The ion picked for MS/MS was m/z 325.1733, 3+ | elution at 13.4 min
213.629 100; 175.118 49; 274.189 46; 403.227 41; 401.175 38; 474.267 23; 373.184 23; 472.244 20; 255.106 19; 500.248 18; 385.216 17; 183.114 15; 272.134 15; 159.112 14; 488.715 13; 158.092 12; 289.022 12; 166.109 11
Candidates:
1. DREVAEVR | 99%
PTMs: none | Calculated mass: 972.4989 Da | Bonds covered: 6 of 7 | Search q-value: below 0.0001 | Taxon: Mycobacterium tuberculosis | Measured neutral mass: 972.498 Da
Fragment annotation:
213.629 100 n/a; 175.118 49 y(1); 274.189 46 y(2); 403.227 41 y(3); 401.175 38 b(3); 474.267 23 y(4); 373.184 23 a(3); 472.244 20 n/a; 255.106 19 b(2)-17; 500.248 18 b(4); 385.216 17 y(3)-18; 183.114 15 n/a; 272.134 15 b(2); 159.112 14 n/a; 488.715 13 n/a; 158.092 12 y(1)-17; 289.022 12 n/a; 166.109 11 n/a

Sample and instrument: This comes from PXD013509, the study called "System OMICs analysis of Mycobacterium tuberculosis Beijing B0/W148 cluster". Organism(s): Mycobacterium tuberculosis. Digestion: trypsin. MS used: Q Exactive.